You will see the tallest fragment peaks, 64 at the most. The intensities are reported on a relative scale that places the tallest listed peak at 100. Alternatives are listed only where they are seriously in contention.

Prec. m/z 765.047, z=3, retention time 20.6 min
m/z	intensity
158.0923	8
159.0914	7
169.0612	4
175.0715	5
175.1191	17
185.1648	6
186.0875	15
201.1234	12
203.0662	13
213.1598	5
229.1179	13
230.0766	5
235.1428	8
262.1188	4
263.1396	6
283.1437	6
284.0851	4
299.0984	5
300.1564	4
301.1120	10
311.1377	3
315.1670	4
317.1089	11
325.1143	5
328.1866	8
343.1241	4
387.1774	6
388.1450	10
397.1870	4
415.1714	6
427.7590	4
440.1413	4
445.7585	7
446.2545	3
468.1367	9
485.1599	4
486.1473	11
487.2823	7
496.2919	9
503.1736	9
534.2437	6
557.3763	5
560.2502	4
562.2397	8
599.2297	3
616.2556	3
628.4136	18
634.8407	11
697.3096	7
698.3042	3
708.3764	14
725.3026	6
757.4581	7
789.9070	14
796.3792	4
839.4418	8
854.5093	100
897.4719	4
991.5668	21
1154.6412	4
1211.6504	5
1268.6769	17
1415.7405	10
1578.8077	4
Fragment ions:
y8: 854.5093
y9: 991.5668
y6: 628.4136
y12: 1268.6769
y1: 175.1191
int NA: 186.0875
y14(2+): 789.9070
y13(2+): 708.3764
b2: 203.0662
int DI: 229.1179
int DI-28: 201.1234
b5-17: 486.1473
b3: 317.1089
y12(2+): 634.8407
int DNA: 301.1120
b4: 388.1450
y13: 1415.7405
b5: 503.1736
y9(2+): 496.2919
int VY-28: 235.1428
y1-17: 158.0923
y15(2+): 839.4418
int DIV: 328.1866
y9-18(2+): 487.2823
b7-18: 697.3096
y7: 757.4581
int YF-28: 283.1437
int IV-28: 185.1648
int GGYH: 415.1714
int VY: 263.1396
a2: 175.0715
int IV: 213.1598
int DN: 230.0766
b3-18: 299.0984
y11: 1211.6504
y5: 557.3763
y14: 1578.8077
int ADI: 300.1564
y8(2+): 427.7590
int FGG: 262.1188
b5-18: 485.1599
y10: 1154.6412
b7-17: 698.3042
b6: 616.2556
int YF: 311.1377
b6-17: 599.2297
Possible peptides:
1) SDNADIVYFGGYHPEAGLLVR: very strong, 99%
Modified residues: none; Calculated monoisotopic mass: 2292.1175 Da; Intensity explained: 83%; Neutral mass: 2292.119 Da; Stretches of unproven order: S1-D2, G17-V20

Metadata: Peptides were produced with trypsin as the protease. MS instrument: Q Exactive | fragmentation: HCD.